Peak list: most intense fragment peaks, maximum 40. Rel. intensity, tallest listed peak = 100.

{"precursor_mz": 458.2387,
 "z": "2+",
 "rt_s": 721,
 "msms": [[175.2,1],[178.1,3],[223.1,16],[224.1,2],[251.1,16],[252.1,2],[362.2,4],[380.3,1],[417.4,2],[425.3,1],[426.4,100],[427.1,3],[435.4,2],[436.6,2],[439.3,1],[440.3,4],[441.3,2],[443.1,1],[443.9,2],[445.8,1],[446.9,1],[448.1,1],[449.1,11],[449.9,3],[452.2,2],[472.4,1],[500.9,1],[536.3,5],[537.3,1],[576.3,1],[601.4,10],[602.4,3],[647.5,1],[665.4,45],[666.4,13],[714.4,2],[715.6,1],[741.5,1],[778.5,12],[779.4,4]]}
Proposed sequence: HIETIM(+15.99)R
Reliability: 0.99
Alternative assignments: none
Modified residues: oxidation on M6 | Molecular formula: C38H66N12O12S | Precursor mass error: -1.7 ppm | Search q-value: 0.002 | Measured neutral mass: 914.463 Da
Matched peaks: 223.1: a2 | 251.1: b2 | 362.2: b3-H2O | 449.1: precursor-H2O++ | 536.3: y4 | 537.3: y4 M+1 | 665.4: y5 | 666.4: y5 M+1 | 778.5: y6 | 779.4: y6 M+1

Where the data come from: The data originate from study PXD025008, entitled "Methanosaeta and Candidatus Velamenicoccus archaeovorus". The protease used was trypsin. Recorded with CID fragmentation (instrument: LTQ Orbitrap Velos). Fragments were measured at unit resolution, so match them within 0.5 m/z.